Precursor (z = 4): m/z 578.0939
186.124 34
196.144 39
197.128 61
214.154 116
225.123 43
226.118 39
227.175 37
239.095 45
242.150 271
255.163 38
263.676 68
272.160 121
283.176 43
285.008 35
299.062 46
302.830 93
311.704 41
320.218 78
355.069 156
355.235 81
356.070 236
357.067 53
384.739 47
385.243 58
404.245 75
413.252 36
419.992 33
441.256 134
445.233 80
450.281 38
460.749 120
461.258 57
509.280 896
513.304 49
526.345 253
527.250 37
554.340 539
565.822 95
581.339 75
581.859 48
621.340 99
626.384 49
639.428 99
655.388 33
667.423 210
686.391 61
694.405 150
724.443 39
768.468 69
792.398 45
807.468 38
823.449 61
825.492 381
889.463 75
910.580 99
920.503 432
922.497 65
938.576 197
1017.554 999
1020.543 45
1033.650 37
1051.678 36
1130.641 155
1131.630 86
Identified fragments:
450.281	y3
694.405	y5
823.449	y6
920.503	y7
1017.554	y8
509.280	y8^2
1130.641	y9
565.822	y9^2
686.391	y11^2
441.256	b4
554.340	b5
667.423	b6
768.468	b7
384.739	b7^2
825.492	b8
413.252	b8^2
938.576	b9
621.340	y10-NH3^2
404.245	b8-H2O^2
1033.650	b10-H2O
526.345	a5
639.428	a6
910.580	a9
214.154	int. LQ-CO
227.175	int. LL
242.150	int. LQ
272.160	int. LTG
355.235	int. LLQ
385.243	int. LLTG
Call: GRLNLLTGLLQLPPELMFRK, probability 99%
Modified residues: none
Chemical formula: C106H181N29O26S
Mass error: +0.5 ppm
Explained intensity: 73%
Protein match: 2-oxoadipate dehydrogenase complex component E1 (Dhtkd1, A2ATU0)
Position in protein: 226-245
Taxon: Mus musculus
Measured neutral mass: 2308.346 Da
Residues the ladder does not order: G1-N4, L10-Q11, L16-M17, F18-K20

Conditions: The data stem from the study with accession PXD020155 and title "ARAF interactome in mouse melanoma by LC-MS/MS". Material from Mus musculus was analysed. Conditions of this sample: strain: NRAS-mutated mouse melanoma cells; material: cultured melanoma cells; medium: HAM F-12 with 10% fetal bovine serum; extract: anti-ARAF immunoprecipitation, on-bead tryptic digest. The protease here was trypsin. The instrument was Q Exactive HF-X, and the fragmentation method was HCD.